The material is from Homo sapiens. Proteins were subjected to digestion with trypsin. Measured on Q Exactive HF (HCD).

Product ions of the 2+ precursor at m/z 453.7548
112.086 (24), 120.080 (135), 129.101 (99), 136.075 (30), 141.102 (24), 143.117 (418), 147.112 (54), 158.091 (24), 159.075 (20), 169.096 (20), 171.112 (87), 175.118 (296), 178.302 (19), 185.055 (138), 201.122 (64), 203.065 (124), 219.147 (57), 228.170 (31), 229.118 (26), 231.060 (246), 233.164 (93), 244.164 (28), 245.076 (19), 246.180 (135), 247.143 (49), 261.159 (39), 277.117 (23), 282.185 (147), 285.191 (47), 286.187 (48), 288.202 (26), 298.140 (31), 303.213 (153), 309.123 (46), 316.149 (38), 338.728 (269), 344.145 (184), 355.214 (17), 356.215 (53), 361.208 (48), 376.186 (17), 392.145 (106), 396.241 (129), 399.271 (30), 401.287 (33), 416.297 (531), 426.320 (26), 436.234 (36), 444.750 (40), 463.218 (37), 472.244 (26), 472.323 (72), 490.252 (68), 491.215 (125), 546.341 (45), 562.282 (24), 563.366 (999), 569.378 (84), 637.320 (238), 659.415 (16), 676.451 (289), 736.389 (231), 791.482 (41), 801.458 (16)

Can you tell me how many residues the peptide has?
A total of 7 residues.

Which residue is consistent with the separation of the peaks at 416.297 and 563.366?
Gap 147.069: phenylalanine (F), residue mass 147.068.

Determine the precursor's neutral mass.
With 1.00728 as the proton mass, (m/z − 1.00728) × 2 = 905.495 Da.

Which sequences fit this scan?
DDLFLKR
Assignment confidence: very high, 99%

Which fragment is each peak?
112.086 is immonium R-NH3; 120.080 is immonium F; 158.091 is y1-NH3; 175.118 is y1; 201.122 is int DL-CO; 203.065 is a2; 229.118 is int DL; 231.060 is b2; 233.164 is int LF-CO; 261.159 is int LF; 282.185 is y4++; 286.187 is y2-NH3; 303.213 is y2; 316.149 is a3; 338.728 is y5++; 344.145 is b3; 376.186 is int DLF; 396.241 is y6++; 399.271 is y3-NH3; 416.297 is y3; 444.750 is precursor-H2O++; 463.218 is a4; 491.215 is b4; 546.341 is y4-NH3; 563.366 is y4; 659.415 is y5-NH3; 676.451 is y5; 791.482 is y6

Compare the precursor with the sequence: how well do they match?
m/z (calc) = 453.7558; error = -2.2 ppm.